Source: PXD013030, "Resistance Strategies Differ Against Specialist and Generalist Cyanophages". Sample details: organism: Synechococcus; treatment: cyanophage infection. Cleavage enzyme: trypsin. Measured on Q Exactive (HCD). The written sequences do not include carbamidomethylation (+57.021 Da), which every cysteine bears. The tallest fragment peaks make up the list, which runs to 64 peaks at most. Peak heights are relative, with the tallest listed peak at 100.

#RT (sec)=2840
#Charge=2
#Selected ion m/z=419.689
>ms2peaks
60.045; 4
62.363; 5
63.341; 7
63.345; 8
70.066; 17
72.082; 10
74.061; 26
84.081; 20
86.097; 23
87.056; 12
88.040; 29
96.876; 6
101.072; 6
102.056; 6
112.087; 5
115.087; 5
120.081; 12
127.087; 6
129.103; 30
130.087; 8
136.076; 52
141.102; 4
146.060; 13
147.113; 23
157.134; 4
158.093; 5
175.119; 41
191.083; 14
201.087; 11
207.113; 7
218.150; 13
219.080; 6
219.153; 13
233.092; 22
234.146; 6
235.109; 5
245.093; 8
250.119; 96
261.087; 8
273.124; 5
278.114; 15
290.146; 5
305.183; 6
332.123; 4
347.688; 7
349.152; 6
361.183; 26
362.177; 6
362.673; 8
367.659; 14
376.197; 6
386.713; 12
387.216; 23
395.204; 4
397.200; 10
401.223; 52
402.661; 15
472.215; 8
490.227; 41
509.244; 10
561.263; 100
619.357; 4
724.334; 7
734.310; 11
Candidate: NYAEADR (confident)
Molecular formula: C34H51N11O14 | Theoretical neutral mass: 837.3617 Da | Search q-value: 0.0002 | Residues whose order the peaks leave open: N1-Y2
Assignments:
mz,ion
87.056,a1
88.040,D immonium
102.056,E immonium
112.087,R-NH3 immonium
136.076,Y immonium
158.093,y1-NH3
175.119,y1
201.087,internal AE
207.113,internal YA-CO
235.109,internal YA
250.119,a2
261.087,b2-NH3
278.114,b2
290.146,y2
332.123,b3-NH3
349.152,b3
361.183,y3
472.215,y4-H2O
490.227,y4
561.263,y5